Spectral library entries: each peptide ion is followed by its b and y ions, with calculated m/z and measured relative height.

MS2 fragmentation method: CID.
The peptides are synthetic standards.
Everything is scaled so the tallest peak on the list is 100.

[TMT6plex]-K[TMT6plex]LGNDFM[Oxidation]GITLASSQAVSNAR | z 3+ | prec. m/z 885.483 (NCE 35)
350.760[5] = b2²⁺
360.199[2] = y3
416.717[2] = y8²⁺
436.292[5] = b4²⁺
447.231[24] = y4
493.805[80] = b5²⁺
546.299[17] = y5
552.294[2] = y11²⁺
567.340[15] = b6²⁺
587.428[17] = b1
602.818[2] = y12²⁺
617.337[27] = y6
640.857[22] = b7²⁺
659.360[5] = y13²⁺
669.368[51] = b8²⁺
687.870[5] = y14²⁺
700.512[7] = b2
725.910[66] = b9²⁺
745.395[32] = y7
757.534[5] = b3
761.388[7] = y15²⁺
776.434[61] = b10²⁺
832.427[100] = y8
834.922[12] = y16²⁺
868.495[51] = b12²⁺
871.577[22] = b4
912.010[12] = b13²⁺
919.459[95] = y9
955.526[5] = b14²⁺
977.968[5] = y19²⁺
986.604[17] = b5
990.496[95] = y10
1019.556[15] = b15²⁺
1034.510[5] = y20²⁺
1055.074[34] = b16²⁺
1103.580[46] = y11
1104.609[63] = b17²⁺
1133.672[10] = b6
1148.125[12] = b18²⁺
1204.628[85] = y12
1205.146[46] = b19²⁺
1240.665[20] = b20²⁺
1280.707[5] = b7
1317.712[5] = y13
1337.729[2] = b8
1374.734[17] = y14
1450.813[5] = b9
1521.769[5] = y15
1668.837[10] = y16

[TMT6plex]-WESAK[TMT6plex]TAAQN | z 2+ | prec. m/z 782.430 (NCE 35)
332.156[1] = y3
416.250[5] = b1
504.241[2] = y5
510.288[1] = y8²⁺
530.813[13] = b5²⁺
545.292[18] = b2
574.809[1] = y9²⁺
581.337[16] = b6²⁺
616.856[24] = b7²⁺
632.324[7] = b3
652.374[40] = b8²⁺
703.361[12] = b4
716.403[100] = b9²⁺
861.499[4] = y6
932.536[5] = y7
1019.568[10] = y8
1060.619[4] = b5
1148.611[5] = y9
1161.667[2] = b6
1232.704[3] = b7
1303.741[5] = b8

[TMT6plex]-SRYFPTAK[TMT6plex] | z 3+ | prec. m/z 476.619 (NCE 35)
237.155[15] = b2²⁺
317.202[1] = b1
318.687[8] = b3²⁺
323.210[13] = y4²⁺
376.276[16] = y1
392.221[15] = b4²⁺
440.748[7] = b5²⁺
447.313[30] = y2
491.271[6] = b6²⁺
526.790[6] = b7²⁺
548.361[22] = y3
636.367[100] = b3
645.413[33] = y4
783.435[3] = b4
792.482[4] = y5
955.545[2] = y6

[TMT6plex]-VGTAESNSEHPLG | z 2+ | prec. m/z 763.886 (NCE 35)
286.176[13] = y3
329.239[3] = b1
386.260[3] = b2
423.235[4] = y4
485.217[4] = y9²⁺
487.308[3] = b3
520.736[4] = y10²⁺
552.278[4] = y5
558.345[5] = b4
571.260[3] = y11²⁺
599.770[5] = y12²⁺
621.302[100] = b10²⁺
639.310[4] = y6
669.828[18] = b11²⁺
687.387[14] = b5
726.370[65] = b12²⁺
753.353[1] = y7
774.419[3] = b6
840.385[5] = y8
888.462[11] = b7
969.427[2] = y9
975.494[7] = b8
1104.537[54] = b9
1141.512[1] = y11
1198.533[4] = y12
1241.596[42] = b10

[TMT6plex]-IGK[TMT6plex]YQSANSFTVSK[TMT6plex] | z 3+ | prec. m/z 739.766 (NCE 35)
343.254[9] = b1
376.276[16] = y1
379.270[5] = b3²⁺
460.802[10] = b4²⁺
463.308[67] = y2
506.287[1] = y7²⁺
524.831[27] = b5²⁺
562.376[41] = y3
568.347[27] = b6²⁺
585.322[2] = y9²⁺
603.866[33] = b7²⁺
649.351[1] = y10²⁺
660.887[100] = b8²⁺
663.424[79] = y4
704.403[86] = b9²⁺
757.534[4] = b3
777.938[57] = b10²⁺
810.492[38] = y5
828.461[70] = b11²⁺
877.996[35] = b12²⁺
897.524[27] = y6
909.512[4] = y12²⁺
920.597[6] = b4
921.512[20] = b13²⁺
938.022[59] = y13²⁺
1011.567[30] = y7
1048.656[6] = b5
1082.604[6] = y8
1135.688[4] = b6
1169.636[11] = y9
1206.725[2] = b7
1297.695[2] = y10
1320.768[2] = b8
1460.758[1] = y11
1655.916[1] = b11

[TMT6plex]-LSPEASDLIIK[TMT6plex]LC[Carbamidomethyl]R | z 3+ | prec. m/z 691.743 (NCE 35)
335.150[3] = y2
343.254[9] = b1
403.249[2] = y4²⁺
430.286[13] = b2
448.234[4] = y3
459.791[4] = y5²⁺
516.333[3] = y6²⁺
527.339[1] = b3
572.875[100] = y7²⁺
630.389[4] = y8²⁺
656.382[17] = b4
673.905[5] = y9²⁺
709.424[21] = y10²⁺
727.419[5] = b5
773.945[3] = y11²⁺
805.492[10] = y4
813.498[20] = b11²⁺
814.451[6] = b6
822.471[38] = y12²⁺
865.987[41] = y13²⁺
870.040[11] = b12²⁺
918.576[12] = y5
929.478[47] = b7
950.055[28] = b13²⁺
1031.660[4] = y6
1042.562[8] = b8
1144.744[3] = y7
1155.646[3] = b9
1259.771[1] = y8
1417.840[1] = y10

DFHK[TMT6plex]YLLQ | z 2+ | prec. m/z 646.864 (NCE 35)
379.213[6] = b4²⁺
447.287[4] = y5²⁺
460.745[5] = b5²⁺
515.816[5] = y6²⁺
517.287[58] = b6²⁺
573.829[100] = b7²⁺
757.419[4] = b4
920.483[4] = b5
1033.567[13] = b6
1146.651[4] = b7

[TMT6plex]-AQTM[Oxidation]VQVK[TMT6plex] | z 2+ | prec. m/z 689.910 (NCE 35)
301.207[36] = b1
376.276[100] = y1
425.257[1] = y5²⁺
429.266[29] = b2
475.344[45] = y2
530.314[37] = b3
539.810[4] = y7²⁺
603.403[49] = y3
677.349[27] = b4
702.471[29] = y4
776.417[25] = b5
849.507[15] = y5
904.476[34] = b6
950.554[19] = y6
1003.544[51] = b7
1078.613[36] = y7

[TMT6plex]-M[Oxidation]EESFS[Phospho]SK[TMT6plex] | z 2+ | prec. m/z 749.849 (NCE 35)
376.276[31] = y1
377.206[13] = b1
463.308[100] = y2
497.228[7] = y6²⁺
506.248[22] = b2
561.750[12] = y7²⁺
630.306[17] = y3
635.291[29] = b3
722.323[24] = b4
777.375[2] = y4
864.407[12] = y5
869.391[14] = b5
993.449[3] = y6
1036.390[5] = b6
1122.492[5] = y7
1123.422[2] = b7